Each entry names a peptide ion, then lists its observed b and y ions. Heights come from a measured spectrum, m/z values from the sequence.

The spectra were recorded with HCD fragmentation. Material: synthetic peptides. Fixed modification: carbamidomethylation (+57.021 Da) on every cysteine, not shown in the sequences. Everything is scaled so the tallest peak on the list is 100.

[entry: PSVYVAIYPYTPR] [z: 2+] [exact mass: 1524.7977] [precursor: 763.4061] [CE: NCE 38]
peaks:
- 175.12;7 = y1
- 185.09;69 = b2
- 272.17;25 = y2
- 284.16;72 = b3
- 373.22;5 = y3
- 447.22;29 = b4
- 536.28;2 = y4
- 546.29;7 = b5
- 617.33;10 = b6
- 633.34;56 = y5
- 796.40;54 = y6
- 909.48;42 = y7
- 980.52;100 = y8
- 1079.59;54 = y9
- 1242.65;41 = y10
- 1341.72;9 = y11
- 1428.75;8 = y12

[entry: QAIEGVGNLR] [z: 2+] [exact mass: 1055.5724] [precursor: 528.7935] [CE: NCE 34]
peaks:
- 175.12;15 = y1
- 200.10;25 = b2
- 288.20;6 = y2
- 313.19;13 = b3
- 402.25;3 = y3
- 429.25;1 = y8++
- 442.23;6 = b4
- 459.27;50 = y4
- 558.34;14 = y5
- 598.32;4 = b6
- 615.36;100 = y6
- 744.40;88 = y7
- 857.48;64 = y8
- 928.52;14 = y9

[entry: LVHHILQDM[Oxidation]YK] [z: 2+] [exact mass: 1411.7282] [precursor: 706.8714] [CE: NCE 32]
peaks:
- 147.11;18 = y1
- 213.16;4 = b2
- 310.18;21 = y2
- 350.22;100 = b3
- 457.21;20 = y3
- 478.77;18 = b8++
- 487.28;34 = b4
- 532.27;38 = y8++
- 552.29;7 = b9++
- 572.24;12 = y4
- 600.36;30 = b5
- 600.80;79 = y9++
- 650.33;7 = y10++
- 700.30;13 = y5
- 713.45;14 = b6
- 813.38;46 = y6
- 841.50;6 = b7
- 926.47;47 = y7
- 956.53;15 = b8
- 1063.52;51 = y8
- 1103.57;7 = b9
- 1200.58;7 = y9
- 1266.63;2 = b10

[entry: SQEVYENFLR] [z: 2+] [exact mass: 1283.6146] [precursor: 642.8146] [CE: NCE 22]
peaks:
- 175.12;8 = y1
- 216.10;85 = b2
- 288.20;5 = y2
- 345.14;60 = b3
- 421.21;2 = y6++
- 435.27;5 = y3
- 444.21;36 = b4
- 470.75;1 = y7++
- 535.27;3 = y8++
- 549.31;14 = y4
- 599.30;4 = y9++
- 607.27;6 = b5
- 678.36;28 = y5
- 736.31;3 = b6
- 841.42;100 = y6
- 850.36;1 = b7
- 940.49;48 = y7
- 997.43;2 = b8
- 1069.53;93 = y8
- 1110.51;2 = b9

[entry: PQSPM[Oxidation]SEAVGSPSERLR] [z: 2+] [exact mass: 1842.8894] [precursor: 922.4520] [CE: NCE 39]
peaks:
- 175.12;73 = y1
- 226.12;86 = b2
- 288.20;100 = y2
- 313.15;47 = b3
- 444.30;12 = y3
- 536.30;14 = y10++
- 757.43;26 = y6
- 901.48;14 = y8
- 1071.59;17 = y10
- 1287.67;12 = y12

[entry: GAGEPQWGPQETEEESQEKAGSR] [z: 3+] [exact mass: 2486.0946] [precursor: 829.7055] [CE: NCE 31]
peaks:
- 129.07;3 = b2
- 175.12;6 = y1
- 186.09;5 = b3
- 262.15;3 = y2
- 315.13;11 = b4
- 319.17;16 = y3
- 390.21;22 = y4
- 412.18;100 = b5
- 431.72;10 = y8++
- 496.24;6 = y9++
- 518.30;17 = y5
- 560.77;7 = y10++
- 625.29;5 = y11++
- 647.35;15 = y6
- 675.81;13 = y12++
- 726.32;8 = b7
- 740.33;6 = y13++
- 775.41;12 = y7
- 804.36;4 = y14++
- 862.44;27 = y8
- 880.39;4 = b9
- 974.44;3 = y17++
- 991.48;18 = y9
- 1008.45;9 = b10
- 1038.47;100 = y18++
- 1120.52;13 = y10
- 1137.50;7 = b11
- 1249.57;9 = y11
- 1350.61;12 = y12
- 1479.66;7 = y13

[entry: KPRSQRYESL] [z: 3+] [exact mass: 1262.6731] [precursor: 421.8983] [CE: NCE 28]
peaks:
- 132.10;5 = y1
- 219.13;3 = y2
- 299.18;1 = b5++
- 334.17;1 = y5++
- 377.23;1 = b6++
- 441.72;1 = y7++
- 519.77;2 = y8++
- 523.28;5 = b8++
- 566.80;2 = b9++
- 568.30;100 = y9++
- 795.40;1 = y6
- 882.43;4 = y7

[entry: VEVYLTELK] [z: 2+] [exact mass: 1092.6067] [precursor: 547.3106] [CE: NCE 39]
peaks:
- 147.11;16 = y1
- 229.12;100 = b2
- 260.20;35 = y2
- 328.19;7 = b3
- 389.24;11 = y3
- 490.29;31 = y4
- 603.37;24 = y5
- 766.43;29 = y6
- 865.50;18 = y7
- 994.55;5 = y8

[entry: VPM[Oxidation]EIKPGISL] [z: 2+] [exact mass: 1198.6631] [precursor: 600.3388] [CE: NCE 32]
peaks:
- 132.10;4 = y1
- 197.13;4 = b2
- 219.13;11 = y2
- 344.16;1 = b3
- 473.21;2 = b4
- 486.29;15 = y5
- 491.28;2 = b9++
- 502.28;3 = y9++
- 534.79;2 = b10++
- 550.80;100 = y10++
- 586.29;3 = b5
- 614.39;8 = y6
- 714.39;1 = b6
- 727.47;6 = y7
- 856.51;13 = y8
- 981.54;1 = b9
- 1003.55;13 = y9
- 1100.60;2 = y10

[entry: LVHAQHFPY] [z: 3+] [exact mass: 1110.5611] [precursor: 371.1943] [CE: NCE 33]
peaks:
- 182.08;30 = y1
- 213.16;6 = b2
- 279.13;100 = y2
- 343.69;44 = b6++
- 350.22;24 = b3
- 417.22;7 = b7++
- 421.26;16 = b4
- 426.20;6 = y3
- 450.21;7 = y7++
- 499.75;2 = y8++
- 549.31;36 = b5
- 686.37;59 = b6
- 762.36;2 = y6
- 833.44;5 = b7

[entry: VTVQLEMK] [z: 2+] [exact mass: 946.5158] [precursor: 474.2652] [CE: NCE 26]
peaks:
- 147.11;11 = y1
- 201.12;43 = b2
- 278.15;9 = y2
- 374.21;17 = y6++
- 407.20;4 = y3
- 424.73;4 = y7++
- 428.25;2 = b4
- 520.28;18 = y4
- 648.34;35 = y5
- 747.41;100 = y6
- 848.45;58 = y7

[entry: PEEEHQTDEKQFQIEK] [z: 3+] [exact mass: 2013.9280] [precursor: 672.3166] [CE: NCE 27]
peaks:
- 147.11;33 = y1
- 227.10;48 = b2
- 276.16;32 = y2
- 311.63;1 = b5++
- 356.15;17 = b3
- 375.66;15 = b6++
- 389.24;16 = y3
- 396.72;3 = y6++
- 426.18;8 = b7++
- 460.76;18 = y7++
- 483.69;23 = b8++
- 485.19;15 = b4
- 517.30;10 = y4
- 525.28;73 = y8++
- 548.21;9 = b9++
- 582.80;5 = y9++
- 612.26;21 = b10++
- 622.25;21 = b5
- 633.32;12 = y10++
- 664.37;37 = y5
- 676.29;20 = b11++
- 697.35;24 = y11++
- 749.83;10 = b12++
- 750.31;19 = b6
- 765.88;45 = y12++
- 792.43;39 = y6
- 813.86;23 = b13++
- 830.40;32 = y13++
- 851.35;6 = b7
- 870.40;24 = b14++
- 894.92;100 = y14++
- 920.52;10 = y7
- 934.92;28 = b15++
- 959.44;87 = y15++
- 966.38;59 = b8
- 1049.56;10 = y8
- 1095.42;18 = b9
- 1164.59;12 = y9
- 1223.52;5 = b10
- 1265.64;14 = y10
- 1393.70;4 = y11

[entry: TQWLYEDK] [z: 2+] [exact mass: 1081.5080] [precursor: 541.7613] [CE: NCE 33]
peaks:
- 147.11;32 = y1
- 230.11;90 = b2
- 262.14;29 = y2
- 391.18;21 = y3
- 416.19;11 = b3
- 491.24;3 = y7++
- 529.28;5 = b4
- 554.25;59 = y4
- 667.33;41 = y5
- 853.41;100 = y6